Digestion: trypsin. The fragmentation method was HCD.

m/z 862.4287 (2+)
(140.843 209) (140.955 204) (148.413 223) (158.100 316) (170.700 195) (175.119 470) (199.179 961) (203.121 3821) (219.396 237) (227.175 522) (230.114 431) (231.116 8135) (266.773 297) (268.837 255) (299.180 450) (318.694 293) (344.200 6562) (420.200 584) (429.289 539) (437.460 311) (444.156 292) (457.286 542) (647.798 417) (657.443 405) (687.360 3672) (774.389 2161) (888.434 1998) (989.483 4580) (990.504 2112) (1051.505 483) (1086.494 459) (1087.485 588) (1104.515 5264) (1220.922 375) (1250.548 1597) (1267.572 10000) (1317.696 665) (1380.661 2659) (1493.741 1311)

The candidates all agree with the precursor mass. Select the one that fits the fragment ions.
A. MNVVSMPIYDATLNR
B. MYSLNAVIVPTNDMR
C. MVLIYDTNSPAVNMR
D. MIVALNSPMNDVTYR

Option C.

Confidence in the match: 99%
Peak identities: y1 = 175.119, internal LI-CO = 199.179, a2 = 203.121, internal LI = 227.175, b2 = 231.116, b3 = 344.200, y3 = 420.200, a4 = 429.289, b4 = 457.286, y6 = 687.360, y7 = 774.389, y8 = 888.434, y9 = 989.483, y10-H2O = 1086.494, y10-NH3 = 1087.485, y10 = 1104.515, y11-NH3 = 1250.548, y11 = 1267.572, y12 = 1380.661, y13 = 1493.741